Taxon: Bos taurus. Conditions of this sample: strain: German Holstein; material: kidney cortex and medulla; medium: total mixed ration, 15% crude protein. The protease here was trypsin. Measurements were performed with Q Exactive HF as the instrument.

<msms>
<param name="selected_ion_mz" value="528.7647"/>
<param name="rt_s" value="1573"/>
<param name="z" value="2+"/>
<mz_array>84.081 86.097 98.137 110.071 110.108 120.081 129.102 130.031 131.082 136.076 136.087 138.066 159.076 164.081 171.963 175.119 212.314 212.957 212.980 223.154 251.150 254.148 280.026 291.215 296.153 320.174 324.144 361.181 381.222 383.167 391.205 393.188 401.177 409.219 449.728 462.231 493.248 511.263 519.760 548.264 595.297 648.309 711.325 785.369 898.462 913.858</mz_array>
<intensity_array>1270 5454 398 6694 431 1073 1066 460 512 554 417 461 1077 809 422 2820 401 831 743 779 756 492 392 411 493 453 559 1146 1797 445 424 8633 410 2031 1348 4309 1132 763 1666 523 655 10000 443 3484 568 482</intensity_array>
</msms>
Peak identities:
175.119	y1
361.181	y3
462.231	y4
648.309	y5
785.369	y6
393.188	y6²⁺
898.462	y7
449.728	y7²⁺
493.248	y8²⁺
159.076	b2
409.219	b4
595.297	b5
254.148	b3-H2O
391.205	b4-H2O
131.082	a2
381.222	a4
519.760	p-H2O²⁺
223.154	LH-CO internal
251.150	LH internal
324.144	HW internal
86.097	imm L/I
110.071	imm H
Best candidate: ASLHWTGER (confidence 0.99)
Elemental formula: C46H69N15O14; Calculated monoisotopic mass: 1055.5148 Da; Mass error: +0.0 ppm; Backbone bonds with an ion: 7 of 8; Source protein: Succinate dehydrogenase [ubiquinone] cytochrome b small subunit, mitochondrial (SDHD, Q95123); Residues: 61-69; Taxon: Bos taurus; Precursor neutral mass: 1055.515 Da